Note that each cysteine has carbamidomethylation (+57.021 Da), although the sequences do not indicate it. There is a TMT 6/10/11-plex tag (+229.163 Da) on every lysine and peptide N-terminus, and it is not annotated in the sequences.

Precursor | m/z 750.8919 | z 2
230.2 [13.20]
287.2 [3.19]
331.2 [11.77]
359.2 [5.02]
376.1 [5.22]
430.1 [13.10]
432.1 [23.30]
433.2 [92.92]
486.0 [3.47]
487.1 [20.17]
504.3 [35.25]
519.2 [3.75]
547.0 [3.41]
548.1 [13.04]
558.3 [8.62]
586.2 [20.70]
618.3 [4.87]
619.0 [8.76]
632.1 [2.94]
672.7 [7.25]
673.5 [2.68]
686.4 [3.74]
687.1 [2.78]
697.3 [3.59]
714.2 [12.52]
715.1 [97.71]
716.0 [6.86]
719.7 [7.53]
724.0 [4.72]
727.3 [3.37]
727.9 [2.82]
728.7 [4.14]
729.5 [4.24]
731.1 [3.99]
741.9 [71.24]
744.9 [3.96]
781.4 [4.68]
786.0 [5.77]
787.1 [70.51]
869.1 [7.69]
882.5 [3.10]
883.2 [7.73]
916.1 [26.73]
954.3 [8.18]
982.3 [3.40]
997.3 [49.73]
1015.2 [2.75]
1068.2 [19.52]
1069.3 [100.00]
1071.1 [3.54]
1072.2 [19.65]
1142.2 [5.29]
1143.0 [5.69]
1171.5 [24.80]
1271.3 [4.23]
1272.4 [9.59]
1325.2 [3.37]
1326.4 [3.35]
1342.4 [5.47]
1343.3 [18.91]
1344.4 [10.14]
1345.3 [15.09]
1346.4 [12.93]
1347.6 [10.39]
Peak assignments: 376.1 [y1 +K]; 504.3 [y2 +Q]; 519.2 [b2 +EC]; 632.1 [b3 +L]; 882.5 [b5 +SY]; 997.3 [b6 +D]; 331.2 [a1]; 741.9 [parent-H2O 2+]
Sequence: ECLSYDQK
Estimated probability: 99%
Could also be: none
Molecular formula: C59[13C]8H107N13[15N]2O21S
Theoretical neutral mass: 1499.7696 Da
Explained intensity: 18%
Taxon: Mus musculus
Order taken from the database: E1-C2, S4-Y5

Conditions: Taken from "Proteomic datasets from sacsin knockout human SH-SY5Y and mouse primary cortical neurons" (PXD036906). The analysed material came from Mus musculus. Cleavage enzyme: trypsin. Spectra were acquired by CID fragmentation. The fragment scans are low resolution (about ±0.5 m/z).